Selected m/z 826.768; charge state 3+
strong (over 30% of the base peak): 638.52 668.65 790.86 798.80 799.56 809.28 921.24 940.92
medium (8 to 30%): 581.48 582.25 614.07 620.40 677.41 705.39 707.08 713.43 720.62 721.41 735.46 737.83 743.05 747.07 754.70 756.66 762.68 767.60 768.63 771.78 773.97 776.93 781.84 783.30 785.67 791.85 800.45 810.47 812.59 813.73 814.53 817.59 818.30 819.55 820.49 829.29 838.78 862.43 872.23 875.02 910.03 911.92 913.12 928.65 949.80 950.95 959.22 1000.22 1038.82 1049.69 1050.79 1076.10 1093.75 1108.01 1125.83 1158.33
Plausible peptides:
#1 ATEIRVPTLGESVSEATVGTWFK - 0.90
Mods: none | Calculated mass: 2477.2802 Da | Explained intensity: 25% | Residues the ladder does not order: A1-P7, T8-V13, S14-E15, T17-V18, W21-K23
Fragment assignments:
* 581.48 = y4
* 638.52 = y5
* 668.65 = b13-H2O^2
* 767.60 = b7
* 785.67 = b15^2
* 838.78 = y7
* 921.24 = b18^2
* 940.92 = b19-H2O^2
* 949.80 = b19^2
* 1000.22 = b20^2
* 1038.82 = b10 or y9
* 1125.83 = y10

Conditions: The digest was prepared with trypsin. Instrument | LTQ Orbitrap Elite. Low-resolution MS/MS; allow 0.5 m/z on fragment masses.